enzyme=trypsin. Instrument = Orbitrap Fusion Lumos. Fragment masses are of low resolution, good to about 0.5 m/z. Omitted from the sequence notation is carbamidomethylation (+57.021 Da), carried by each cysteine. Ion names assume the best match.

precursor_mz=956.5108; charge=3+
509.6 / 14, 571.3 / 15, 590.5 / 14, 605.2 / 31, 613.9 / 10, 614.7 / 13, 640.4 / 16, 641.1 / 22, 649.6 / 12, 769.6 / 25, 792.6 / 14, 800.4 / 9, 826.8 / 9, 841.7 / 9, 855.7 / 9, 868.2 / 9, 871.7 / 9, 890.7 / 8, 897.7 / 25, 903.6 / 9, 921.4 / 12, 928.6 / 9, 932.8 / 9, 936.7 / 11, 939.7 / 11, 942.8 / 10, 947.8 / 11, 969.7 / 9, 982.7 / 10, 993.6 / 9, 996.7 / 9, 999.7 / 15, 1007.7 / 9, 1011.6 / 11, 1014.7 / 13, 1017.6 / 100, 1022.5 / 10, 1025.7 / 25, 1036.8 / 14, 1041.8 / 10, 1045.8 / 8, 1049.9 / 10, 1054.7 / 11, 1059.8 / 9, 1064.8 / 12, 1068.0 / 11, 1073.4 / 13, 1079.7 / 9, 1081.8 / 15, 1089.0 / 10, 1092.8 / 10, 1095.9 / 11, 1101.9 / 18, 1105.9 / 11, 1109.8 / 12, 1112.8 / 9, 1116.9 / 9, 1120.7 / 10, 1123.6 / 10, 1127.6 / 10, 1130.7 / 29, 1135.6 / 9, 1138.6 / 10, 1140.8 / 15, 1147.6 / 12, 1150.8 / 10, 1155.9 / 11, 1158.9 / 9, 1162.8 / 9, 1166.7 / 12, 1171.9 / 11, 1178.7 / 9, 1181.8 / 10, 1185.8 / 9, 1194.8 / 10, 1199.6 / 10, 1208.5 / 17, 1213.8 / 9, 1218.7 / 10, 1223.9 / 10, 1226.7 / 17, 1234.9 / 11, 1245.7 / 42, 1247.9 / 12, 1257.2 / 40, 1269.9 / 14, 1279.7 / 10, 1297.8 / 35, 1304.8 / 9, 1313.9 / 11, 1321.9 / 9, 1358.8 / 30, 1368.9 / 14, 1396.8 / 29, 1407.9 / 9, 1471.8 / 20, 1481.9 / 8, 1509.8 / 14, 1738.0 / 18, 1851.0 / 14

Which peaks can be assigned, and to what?
ion	m/z
y6	590.5
y10	1017.6
y12	1245.7
y13	1358.8
y14	1471.8
b7	769.6
b8	897.7
b9	1025.7
b12	1226.7
b12^2	613.9
b13	1297.8
b13^2	649.6
b14	1396.8
b15	1509.8
b17	1738.0
b18	1851.0
b9-H2O	1007.7
b24-H2O^2	1223.9
a10	1054.7
y11 or b22-H2O^2	1130.7

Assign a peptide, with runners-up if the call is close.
{"ATVERLVQQGGSAVLLDLPQSDGESVAK": 0.99}

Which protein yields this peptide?
3-hydroxyacyl-CoA dehydrogenase type-2 (HSD17B10, A0A6J0VAS8), residues 25 to 52.

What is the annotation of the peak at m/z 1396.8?
It is b14 at m/z 1396.8: the first 14 residues (ATVERLVQQGGSAV), charge 1+.

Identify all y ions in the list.
y6, y10, y12, y13 and y14.